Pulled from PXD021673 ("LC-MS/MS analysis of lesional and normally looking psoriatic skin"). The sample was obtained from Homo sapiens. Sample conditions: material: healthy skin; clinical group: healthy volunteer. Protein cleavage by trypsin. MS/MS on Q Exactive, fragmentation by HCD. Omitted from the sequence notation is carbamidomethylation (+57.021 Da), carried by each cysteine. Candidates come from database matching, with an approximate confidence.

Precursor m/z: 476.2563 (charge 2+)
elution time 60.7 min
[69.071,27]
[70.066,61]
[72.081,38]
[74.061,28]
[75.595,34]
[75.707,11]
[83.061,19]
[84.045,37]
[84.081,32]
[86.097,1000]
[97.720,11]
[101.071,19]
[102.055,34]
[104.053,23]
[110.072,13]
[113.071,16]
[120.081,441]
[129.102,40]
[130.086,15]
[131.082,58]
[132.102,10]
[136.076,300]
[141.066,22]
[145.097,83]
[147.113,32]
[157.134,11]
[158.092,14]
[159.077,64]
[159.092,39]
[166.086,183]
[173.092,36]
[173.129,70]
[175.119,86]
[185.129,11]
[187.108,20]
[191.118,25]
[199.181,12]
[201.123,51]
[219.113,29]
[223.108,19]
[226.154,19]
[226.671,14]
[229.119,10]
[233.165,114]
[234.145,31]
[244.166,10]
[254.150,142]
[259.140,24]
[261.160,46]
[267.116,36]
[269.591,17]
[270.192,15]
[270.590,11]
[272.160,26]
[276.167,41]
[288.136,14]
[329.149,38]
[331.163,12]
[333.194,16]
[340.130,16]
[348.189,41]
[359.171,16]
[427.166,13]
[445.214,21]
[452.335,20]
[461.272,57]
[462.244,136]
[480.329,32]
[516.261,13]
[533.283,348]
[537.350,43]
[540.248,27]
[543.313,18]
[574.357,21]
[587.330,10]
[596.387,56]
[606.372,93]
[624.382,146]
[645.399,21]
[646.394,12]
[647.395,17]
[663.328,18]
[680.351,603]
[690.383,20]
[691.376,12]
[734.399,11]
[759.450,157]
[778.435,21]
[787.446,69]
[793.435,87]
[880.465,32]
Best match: ASIFAWTR (confident)
Chemical formula: C45H66N12O11 | Theoretical neutral mass: 950.4974 Da | Cleavages seen: 7 of 7 | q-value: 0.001
Peak identities:
Imm-L/I: 86.097
y5: 680.351
Imm-F: 120.081
y4: 533.283
b3-H2O: 254.150
y3: 462.244
internal IF-CO: 233.165
y6: 793.435
y1: 175.119
internal SI-CO: 173.129
b2: 159.077
a2: 131.082
internal SI: 201.123
internal IF: 261.160
y2: 276.167
internal SIF: 348.189
Imm-W: 159.092
y7: 880.465
internal FA: 219.113
Imm-T: 74.061
b3: 272.160
internal FA-CO: 191.118
y2-NH3: 259.140
b2-H2O: 141.066
y5-NH3: 663.328
internal AWT: 359.171
y1-NH3: 158.092
internal WT: 288.136
y4-NH3: 516.261
a3: 244.166